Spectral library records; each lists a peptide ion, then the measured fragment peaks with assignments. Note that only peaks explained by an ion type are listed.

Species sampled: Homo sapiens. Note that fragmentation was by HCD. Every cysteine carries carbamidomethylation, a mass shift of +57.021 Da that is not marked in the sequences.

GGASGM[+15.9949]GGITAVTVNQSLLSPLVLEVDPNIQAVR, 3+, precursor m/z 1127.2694
BEGIN PEAKS
(1817.875 5) "b20";
(1762.976 4) "y16";
(1650.921 12) "y15 M+1";
(1649.917 11) "y15";
(1563.901 27) "y14 M+1";
(1562.897 26) "y14";
(1417.667 4) "b16";
(1352.762 11) "y12";
(1253.688 38) "y11";
(1175.570 9) "b14";
(1157.553 6) "b14-H2O";
(1140.600 34) "y10";
(1076.498 6) "b13";
(1058.476 5) "b13-H2O";
(1011.561 30) "y9";
(975.458 20) "b12";
(957.451 9) "b12-H2O";
(912.490 42) "y8";
(911.463 4) "b12-CH4SO";
(876.382 8) "b11";
(859.366 6) "b11-H2O M+1";
(858.365 6) "b11-H2O";
(805.348 7) "b10";
(797.464 100) "y7";
(781.952 11) "y14++";
(704.300 10) "b9";
(686.300 7) "b9-H2O";
(552.339 7) "internal-PLVLE";
(473.283 9) "y4";
(423.298 5) "internal-PLVL";
(345.224 6) "y3";
(312.131 6) "b5-H2O";
(310.213 16) "internal-PLV";
(298.177 11) "internal-LSP";
(243.109 6) "internal-NQ";
(211.144 21) "internal-PL";
(201.124 4) "internal-VT";
(183.150 9) "internal-PL-CO";
(175.119 10) "y1"
END PEAKS
Confidence: confident